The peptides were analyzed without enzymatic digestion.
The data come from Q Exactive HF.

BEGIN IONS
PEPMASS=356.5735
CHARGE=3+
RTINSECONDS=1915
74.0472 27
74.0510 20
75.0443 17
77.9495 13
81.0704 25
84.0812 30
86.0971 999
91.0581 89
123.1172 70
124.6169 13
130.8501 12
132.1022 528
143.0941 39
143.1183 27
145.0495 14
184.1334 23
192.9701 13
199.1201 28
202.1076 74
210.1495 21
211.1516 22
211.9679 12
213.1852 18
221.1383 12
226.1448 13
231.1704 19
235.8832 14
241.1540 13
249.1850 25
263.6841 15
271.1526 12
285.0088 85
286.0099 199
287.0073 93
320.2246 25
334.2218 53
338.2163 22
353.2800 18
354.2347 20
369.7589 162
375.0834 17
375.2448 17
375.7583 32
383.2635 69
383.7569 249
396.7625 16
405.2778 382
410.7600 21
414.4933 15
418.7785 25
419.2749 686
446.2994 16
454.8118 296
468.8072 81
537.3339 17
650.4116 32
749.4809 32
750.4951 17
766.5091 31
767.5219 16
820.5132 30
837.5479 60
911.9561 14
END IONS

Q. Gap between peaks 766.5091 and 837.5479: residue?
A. The step is 71.0388; alanine (A) has residue mass 71.0371 and matches it.

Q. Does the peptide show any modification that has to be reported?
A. No, there is none to report.

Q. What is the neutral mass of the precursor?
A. (m/z − 1.00728) × 3 = 1066.699 Da.

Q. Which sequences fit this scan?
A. RQRLLVAVL 99%

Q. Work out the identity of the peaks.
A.
* 86.0971 = imm. L/I
* 132.1022 = y1
* 221.1383 = b3^2+
* 231.1704 = y2
* 334.2218 = b5^2+
* 375.2448 = b6-NH3^2+
* 383.2635 = y4-H2O
* 383.7569 = b6^2+
* 410.7600 = b7-NH3^2+
* 419.2749 = b7^2+
* 468.8072 = b8^2+
* 650.4116 = b5-NH3
* 749.4809 = b6-NH3
* 766.5091 = b6
* 820.5132 = b7-NH3
* 837.5479 = b7